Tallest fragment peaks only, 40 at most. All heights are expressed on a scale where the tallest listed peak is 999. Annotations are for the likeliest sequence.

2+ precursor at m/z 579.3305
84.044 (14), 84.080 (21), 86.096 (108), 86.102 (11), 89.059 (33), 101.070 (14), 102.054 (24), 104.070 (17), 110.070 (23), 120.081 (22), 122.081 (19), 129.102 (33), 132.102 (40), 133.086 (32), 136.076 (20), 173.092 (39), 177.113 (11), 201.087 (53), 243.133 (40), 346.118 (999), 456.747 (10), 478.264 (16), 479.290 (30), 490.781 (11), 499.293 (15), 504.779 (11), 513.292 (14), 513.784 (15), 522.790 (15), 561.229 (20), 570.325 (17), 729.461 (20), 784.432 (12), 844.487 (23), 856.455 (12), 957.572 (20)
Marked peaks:
- y1 +L, 132.102
- y6, 729.461
- y7 +D, 844.487
- y8 +L, 957.572
- y8(2+), 479.290
- b2 +AE, 201.087
- b8(2+), 478.264
- b9(2+) +A, 513.784
- b9-H2O(2+), 504.779
- a2, 173.092
- precursor-H2O(2+), 570.325
- immonium E-H2O, 84.044
- immonium K-NH3, 84.080
- immonium L/I, 86.096
- immonium E, 102.054
Candidate sequences:
1) AELDKRIEAL (prob. 0.99)
Mods: none
Calculated monoisotopic mass: 1156.6452 Da
Error: +1.1 ppm
Share of listed intensity explained: 25%
Bonds covered: 5 of 9
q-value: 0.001
Source protein: Coiled-coil domain-containing protein 9 (CCDC9, Q9Y3X0)
Protein's organism: Homo sapiens
Neutral mass: 1156.646 Da

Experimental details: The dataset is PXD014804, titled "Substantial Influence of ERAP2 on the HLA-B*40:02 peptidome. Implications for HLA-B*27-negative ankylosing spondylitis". Biological source: Homo sapiens. Recorded for this sample: strain: HMy2.C1R transfected with HLA-B*40:02; material: B lymphoblastoid cells; extract: HLA class I-bound peptides (W6/32 immunoaffinity, acid elution). Which protease was used? None; the peptides were measured undigested. MS2 spectra: HCD, acquired on Q Exactive.